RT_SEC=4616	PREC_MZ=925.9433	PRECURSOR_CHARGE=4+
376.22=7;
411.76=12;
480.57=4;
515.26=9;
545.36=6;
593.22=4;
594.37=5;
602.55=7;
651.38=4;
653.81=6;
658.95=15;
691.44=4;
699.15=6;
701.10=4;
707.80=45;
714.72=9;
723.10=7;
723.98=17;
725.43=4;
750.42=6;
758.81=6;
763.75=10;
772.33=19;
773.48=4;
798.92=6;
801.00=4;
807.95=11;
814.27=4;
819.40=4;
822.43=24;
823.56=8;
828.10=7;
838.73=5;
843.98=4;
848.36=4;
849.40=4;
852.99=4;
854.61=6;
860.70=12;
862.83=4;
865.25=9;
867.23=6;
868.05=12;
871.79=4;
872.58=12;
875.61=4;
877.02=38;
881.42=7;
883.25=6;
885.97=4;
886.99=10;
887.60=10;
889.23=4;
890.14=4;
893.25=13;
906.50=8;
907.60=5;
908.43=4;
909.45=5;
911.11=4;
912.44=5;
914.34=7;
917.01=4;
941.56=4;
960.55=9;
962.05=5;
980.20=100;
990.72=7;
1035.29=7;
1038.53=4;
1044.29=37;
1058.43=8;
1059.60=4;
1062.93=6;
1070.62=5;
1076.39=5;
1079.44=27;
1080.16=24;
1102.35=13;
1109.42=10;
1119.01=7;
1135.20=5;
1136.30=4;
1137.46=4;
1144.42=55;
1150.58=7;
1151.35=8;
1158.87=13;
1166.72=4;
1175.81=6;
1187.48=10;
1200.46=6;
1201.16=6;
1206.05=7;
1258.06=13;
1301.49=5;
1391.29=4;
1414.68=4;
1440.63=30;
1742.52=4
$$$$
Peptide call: (+229.16)-SASSES(+79.97)EAENLEAQPQSTVRPEEIPPIPENR - weak, 55%; (+229.16)-S(+79.97)ASSESEAENLEAQPQSTVRPEEIPPIPENR - very weak, 15%; (+229.16)-SASS(+79.97)ESEAENLEAQPQSTVRPEEIPPIPENR - very weak, 15%; (+229.16)-SAS(+79.97)SESEAENLEAQPQSTVRPEEIPPIPENR - very weak, 15%
Positional isomers that this scan does not fully resolve.
Species: Homo sapiens
Neutral mass: 3699.744 Da
Fragment annotation, taking the likeliest candidate:
y(4): 515.26
y(6): 725.43
y(7): 822.43
y(7)^2: 411.76
y(12)^2: 723.98
y(17)^2: 980.20
y(18)^2: 1044.29
y(20)^2: 1144.42
y(22)^2: 1258.06
b(5): 691.44
b(8): 1058.43
b(9): 1187.48
b(10): 1301.49
b(11): 1414.68
b(11)^2: 707.80
b(12)^2: 772.33
b(13)^2: 807.95
b(24)^2: 1440.63
b(8)-H3PO4: 960.55
b(11)-H3PO4^2: 658.95
b(24)-H3PO4^2: 1391.29
y(19)^2 or b(19)-H3PO4^2: 1079.44
y(7)+i: 823.56
b(8)+i: 1059.60

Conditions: Sample origin: Homo sapiens. Sample details: strain: HEK293T; material: cells; extract: phosphopeptide enrichment (Fe-NTA); fraction: 3. Enzyme used for proteolysis: trypsin. Spectra were recorded on Orbitrap Fusion Lumos using CID fragmentation. MS2 resolution: low (0.5 m/z tolerance).